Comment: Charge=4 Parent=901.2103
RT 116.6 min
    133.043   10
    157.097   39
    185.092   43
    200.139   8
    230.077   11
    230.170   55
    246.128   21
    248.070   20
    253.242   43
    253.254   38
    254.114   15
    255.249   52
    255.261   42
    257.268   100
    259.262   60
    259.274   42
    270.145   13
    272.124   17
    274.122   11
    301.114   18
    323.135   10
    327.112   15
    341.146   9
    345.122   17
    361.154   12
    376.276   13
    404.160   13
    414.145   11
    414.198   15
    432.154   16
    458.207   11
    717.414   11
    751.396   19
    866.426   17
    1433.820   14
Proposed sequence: SPSC(+57.02)LLADNILPDDRC(+57.02)NVQPIK(+229.16)DQC(+57.02)SK(+229.16), 90%
PTMs: carbamidomethylation on C4, carbamidomethylation on C16, a TMT 6/10/11-plex tag on K22, carbamidomethylation on C25 and a TMT 6/10/11-plex tag on K27 | Chemical formula: C145[13C]8H255N41[15N]2O50S3 | Monoisotopic mass: 3600.8104 Da | Matched intensity: 44% | Bond coverage: 7 of 26 | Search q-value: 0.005 | Source protein: Vitellogenin (MGAL_10B083961, A0A8B6F3S5) | Precursor neutral mass: 3600.812 Da | Order not shown by the fragments: S1-P2, L5-Q19, P20-K22, Q24-S26
Fragment annotation:
    133.043   10 (imm(C(cam)))
    157.097   39 (a2)
    185.092   43 (b2)
    200.139   8 (none)
    230.077   11 (none)
    230.170   55 (whole tag)
    246.128   21 (none)
    248.070   20 (none)
    253.242   43 (none)
    253.254   38 (none)
    254.114   15 (b3-H2O)
    255.249   52 (none)
    255.261   42 (none)
    257.268   100 (none)
    259.262   60 (none)
    259.274   42 (none)
    270.145   13 (none)
    272.124   17 (b3)
    274.122   11 (none)
    301.114   18 (internal ADN)
    323.135   10 (none)
    327.112   15 (internal PSC(+57.02)-H2O)
    341.146   9 (none)
    345.122   17 (internal PSC(+57.02))
    361.154   12 (internal SC(+57.02)L)
    376.276   13 (y1)
    404.160   13 (a4)
    414.145   11 (b4-H2O)
    414.198   15 (internal LADN)
    432.154   16 (b4)
    458.207   11 (internal PSC(+57.02)L)
    717.414   11 (y8^2)
    751.396   19 (y4)
    866.426   17 (y5)
    1433.820   14 (y8)

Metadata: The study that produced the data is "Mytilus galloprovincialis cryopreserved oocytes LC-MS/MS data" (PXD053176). Origin (species): Mytilus galloprovincialis. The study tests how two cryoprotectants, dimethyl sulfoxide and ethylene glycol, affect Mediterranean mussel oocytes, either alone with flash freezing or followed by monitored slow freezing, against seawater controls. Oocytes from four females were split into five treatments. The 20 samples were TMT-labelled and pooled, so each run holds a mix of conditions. The sample: material: oocytes; multiplexed conditions: seawater control, DMSO 1.5 M, ethylene glycol 1.5 M, each cryoprotectant with flash freezing or monitored slow freezing; fraction: 4. The protease used was trypsin. Note that the instrument was LTQ Orbitrap Elite.